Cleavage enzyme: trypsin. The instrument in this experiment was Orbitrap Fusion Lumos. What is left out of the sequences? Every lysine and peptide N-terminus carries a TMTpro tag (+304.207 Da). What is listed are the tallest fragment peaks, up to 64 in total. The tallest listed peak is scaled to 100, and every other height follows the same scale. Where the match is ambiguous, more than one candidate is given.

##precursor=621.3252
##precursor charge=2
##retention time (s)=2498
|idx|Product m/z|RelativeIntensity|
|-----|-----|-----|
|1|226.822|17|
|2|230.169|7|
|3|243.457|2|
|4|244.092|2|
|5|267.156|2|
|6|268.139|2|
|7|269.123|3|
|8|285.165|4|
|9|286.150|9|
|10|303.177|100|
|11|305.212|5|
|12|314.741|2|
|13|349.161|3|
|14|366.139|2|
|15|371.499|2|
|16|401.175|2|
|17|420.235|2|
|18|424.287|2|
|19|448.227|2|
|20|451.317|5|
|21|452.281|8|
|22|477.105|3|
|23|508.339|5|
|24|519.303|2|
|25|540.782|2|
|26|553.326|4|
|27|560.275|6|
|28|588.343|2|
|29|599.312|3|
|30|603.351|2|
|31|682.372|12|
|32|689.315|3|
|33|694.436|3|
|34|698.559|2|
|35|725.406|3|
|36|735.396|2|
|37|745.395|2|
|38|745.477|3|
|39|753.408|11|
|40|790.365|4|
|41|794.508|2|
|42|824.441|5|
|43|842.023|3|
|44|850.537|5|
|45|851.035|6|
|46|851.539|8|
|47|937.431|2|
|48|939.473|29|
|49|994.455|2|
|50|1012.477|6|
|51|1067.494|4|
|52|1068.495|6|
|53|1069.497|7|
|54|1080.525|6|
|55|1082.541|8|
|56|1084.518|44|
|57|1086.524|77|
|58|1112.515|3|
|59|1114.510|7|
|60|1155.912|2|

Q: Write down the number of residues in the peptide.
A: Length: 8 residues.

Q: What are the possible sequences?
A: FTQ(deam)AADQR - confident, 99%

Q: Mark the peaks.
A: {"y2": 303.18, "y5": 560.28, "y6": 689.32, "y7": 790.37, "b1": 452.28, "b2": 553.33, "b3": 682.37, "b4": 753.41, "b5": 824.44, "b6": 939.47, "y2-H2O": 285.17, "y2-NH3": 286.15, "y3-NH3": 401.18, "b4-H2O": 735.40, "a1": 424.29, "internal DQ": 244.09, "tag ion": 305.21}

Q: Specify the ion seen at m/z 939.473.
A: m/z 939.473 is assigned as b6, that is, the first 6 residues (FTQAAD), charge 1+.

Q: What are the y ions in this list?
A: y2, y5, y6 and y7.

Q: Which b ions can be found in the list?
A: b1, b2, b3, b4, b5 and b6.

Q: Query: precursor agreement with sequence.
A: Theory gives m/z 621.3259; the error is then -1.1 ppm.